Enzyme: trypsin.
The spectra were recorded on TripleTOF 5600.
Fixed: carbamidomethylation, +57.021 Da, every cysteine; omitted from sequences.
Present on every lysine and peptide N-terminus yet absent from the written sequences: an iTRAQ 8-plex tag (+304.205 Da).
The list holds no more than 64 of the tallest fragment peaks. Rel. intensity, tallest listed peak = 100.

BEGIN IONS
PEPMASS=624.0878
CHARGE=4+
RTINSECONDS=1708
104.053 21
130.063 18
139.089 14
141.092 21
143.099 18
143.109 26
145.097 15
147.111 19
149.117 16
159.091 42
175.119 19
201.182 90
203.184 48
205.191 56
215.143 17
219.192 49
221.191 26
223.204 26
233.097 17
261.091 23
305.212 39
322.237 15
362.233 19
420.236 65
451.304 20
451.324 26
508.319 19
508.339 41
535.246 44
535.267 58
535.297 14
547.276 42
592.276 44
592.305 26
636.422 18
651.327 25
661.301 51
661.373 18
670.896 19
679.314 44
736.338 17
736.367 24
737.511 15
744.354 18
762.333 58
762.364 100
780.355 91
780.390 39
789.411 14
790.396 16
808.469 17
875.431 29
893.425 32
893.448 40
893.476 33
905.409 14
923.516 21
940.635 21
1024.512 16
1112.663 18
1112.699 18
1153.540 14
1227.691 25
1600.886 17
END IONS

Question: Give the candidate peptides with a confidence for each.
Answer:
  DDGSTLMEIDGDKGK, 99%

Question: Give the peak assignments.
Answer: {"451.32": "y_1", "508.34": "y_2", "940.64": "y_3", "1112.70": "y_5", "670.90": "y_7 2+", "1600.89": "y_9", "420.24": "b_1", "535.27": "b_2", "679.31": "b_4", "780.36": "b_5", "893.45": "b_6", "1024.51": "b_7", "1153.54": "b_8", "661.30": "b_4-H2O", "762.36": "b_5-H2O", "875.43": "b_6-H2O", "651.33": "a_4", "104.05": "immonium M", "305.21": "whole tag"}

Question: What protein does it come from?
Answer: Actin like 6A (ACTL6A, A0ABI7XXA1), residues 48 to 62.